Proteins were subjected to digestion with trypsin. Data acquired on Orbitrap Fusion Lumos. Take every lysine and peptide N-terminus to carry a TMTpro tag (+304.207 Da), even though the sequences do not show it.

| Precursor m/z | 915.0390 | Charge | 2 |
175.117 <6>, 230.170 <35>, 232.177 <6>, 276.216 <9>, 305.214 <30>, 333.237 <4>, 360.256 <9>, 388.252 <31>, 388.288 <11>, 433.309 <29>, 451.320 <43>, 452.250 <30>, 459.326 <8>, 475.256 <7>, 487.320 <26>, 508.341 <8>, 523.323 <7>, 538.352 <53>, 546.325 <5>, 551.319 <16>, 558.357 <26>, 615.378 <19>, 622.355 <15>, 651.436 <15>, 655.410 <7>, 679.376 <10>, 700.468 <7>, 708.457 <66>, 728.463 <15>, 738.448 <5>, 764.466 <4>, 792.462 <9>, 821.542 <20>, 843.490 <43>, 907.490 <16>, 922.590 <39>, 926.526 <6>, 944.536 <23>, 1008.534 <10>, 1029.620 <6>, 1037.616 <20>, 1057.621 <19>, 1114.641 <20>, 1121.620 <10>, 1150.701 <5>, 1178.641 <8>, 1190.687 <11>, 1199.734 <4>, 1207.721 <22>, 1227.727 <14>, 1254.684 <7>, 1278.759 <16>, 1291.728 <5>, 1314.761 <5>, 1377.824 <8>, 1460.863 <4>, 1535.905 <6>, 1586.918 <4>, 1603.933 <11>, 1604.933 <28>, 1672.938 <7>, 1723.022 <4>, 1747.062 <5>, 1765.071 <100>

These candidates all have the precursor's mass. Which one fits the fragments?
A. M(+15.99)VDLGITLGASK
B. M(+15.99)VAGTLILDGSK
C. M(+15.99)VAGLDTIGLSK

Answer: C

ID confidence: very high, 99%
Interpreted peaks: 708.457 [y4], 538.352 [y2], 451.320 [y1], 843.490 [b6-CH4SO], 922.590 [y6], 452.250 [b1], 305.214 [cleaved tag], 433.309 [y1-H2O], 487.320 [b2-CH4SO], 558.357 [b3-CH4SO], 944.536 [b7-CH4SO], 1207.721 [y9], 1114.641 [b9-CH4SO], 1037.616 [y7], 821.542 [y5], 1057.621 [b8-CH4SO], 615.378 [b4-CH4SO], 907.490 [b6], 1278.759 [y10], 551.319 [b2], 651.436 [y3], 622.355 [b3], 728.463 [b5-CH4SO], 1227.727 [b10-CH4SO], 1190.687 [y9-NH3], 1008.534 [b7], 679.376 [b4], 1121.620 [b8], 792.462 [b5], 1377.824 [y11], 1178.641 [b9], 523.323 [a2], 1150.701 [y8], 1291.728 [b10], 1314.761 [b11-CH4SO], 764.466 [a5]